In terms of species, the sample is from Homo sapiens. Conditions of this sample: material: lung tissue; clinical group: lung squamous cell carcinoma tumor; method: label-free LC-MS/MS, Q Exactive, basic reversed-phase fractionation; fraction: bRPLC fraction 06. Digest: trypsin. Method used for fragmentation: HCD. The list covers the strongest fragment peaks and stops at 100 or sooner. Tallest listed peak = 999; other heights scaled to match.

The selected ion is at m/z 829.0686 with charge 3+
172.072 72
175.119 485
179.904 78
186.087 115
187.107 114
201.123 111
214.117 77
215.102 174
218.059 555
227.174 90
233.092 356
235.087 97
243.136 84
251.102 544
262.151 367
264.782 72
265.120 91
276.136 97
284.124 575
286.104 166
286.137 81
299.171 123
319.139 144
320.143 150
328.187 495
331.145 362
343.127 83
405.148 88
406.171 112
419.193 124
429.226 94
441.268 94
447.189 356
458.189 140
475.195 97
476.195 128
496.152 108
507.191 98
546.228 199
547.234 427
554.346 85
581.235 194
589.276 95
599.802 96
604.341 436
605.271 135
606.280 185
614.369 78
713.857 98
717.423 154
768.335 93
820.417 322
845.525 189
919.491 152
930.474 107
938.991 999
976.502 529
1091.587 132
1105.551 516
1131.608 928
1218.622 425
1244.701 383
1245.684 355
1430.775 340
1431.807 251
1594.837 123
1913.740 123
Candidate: N(deam)YC(cam)GLPGEYWLGNDKISQLTR
P(correct): 65%
Other possibilities: NYC(cam)GLPGEYWLGNDKISQLTR via the M+1 peak - 20%
Source protein: Fibrinogen beta chain (FGB, P02675) | Protein positions: 314-334 | Precursor neutral mass: 2484.184 Da
Assignments (first sequence): 175.119 is y1, 604.341 is y5, 717.423 is y6, 845.525 is y7, 1131.608 is y10, 1244.701 is y11, 1430.775 is y12, 938.991 is y16++, 496.152 is b4, 930.474 is y16-NH3++, 251.102 is a2, 284.124 is internal PGE, 331.145 is internal C(cam)GL, 447.189 is internal PGEY